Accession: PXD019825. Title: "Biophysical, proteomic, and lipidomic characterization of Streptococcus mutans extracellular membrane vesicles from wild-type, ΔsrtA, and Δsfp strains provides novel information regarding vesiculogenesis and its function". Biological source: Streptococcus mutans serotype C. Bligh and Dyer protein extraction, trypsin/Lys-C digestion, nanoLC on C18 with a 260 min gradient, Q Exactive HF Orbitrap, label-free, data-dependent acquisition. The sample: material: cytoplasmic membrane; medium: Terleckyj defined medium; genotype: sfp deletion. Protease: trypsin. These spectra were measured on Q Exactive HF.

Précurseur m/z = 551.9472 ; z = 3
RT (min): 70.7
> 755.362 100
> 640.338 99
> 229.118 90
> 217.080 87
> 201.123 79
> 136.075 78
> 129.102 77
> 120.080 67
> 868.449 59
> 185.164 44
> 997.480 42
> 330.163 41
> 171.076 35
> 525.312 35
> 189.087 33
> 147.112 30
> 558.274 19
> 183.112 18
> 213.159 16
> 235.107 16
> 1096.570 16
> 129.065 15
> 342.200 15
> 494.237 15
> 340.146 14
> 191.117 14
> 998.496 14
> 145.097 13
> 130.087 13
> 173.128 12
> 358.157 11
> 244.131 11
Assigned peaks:
ion	m/z
y1 +K	147.112
y5	525.312
y6 +N[+0.9840]	640.338
y7 +D	755.362
y8 +L	868.449
y9 +E	997.480
b2 +TD	217.080
b3 +L	330.163
b5 +VE	558.274
y1-H2O	129.102
y1-NH3	130.087
a2	189.087
int. GA	129.065
int. LV-CO	185.164
int. DL-CO	201.123
int. LV	213.159
int. DL	229.118
int. EVE-H2O	340.146
int. LVE	342.200
int. EVE	358.157
Proposed sequence: TDLVEVELDN[+0.9840]GAHLK
Probability: 0.99
Also possible: nothing close
Modifications: deamidation on N10
Molecular formula: C71H116N18O27
Error: -3.6 ppm
Explained intensity: 75%
Observed mass: 1652.820 Da
Order not fixed by the main ion series: T1-D2, V4-E5, G11-L14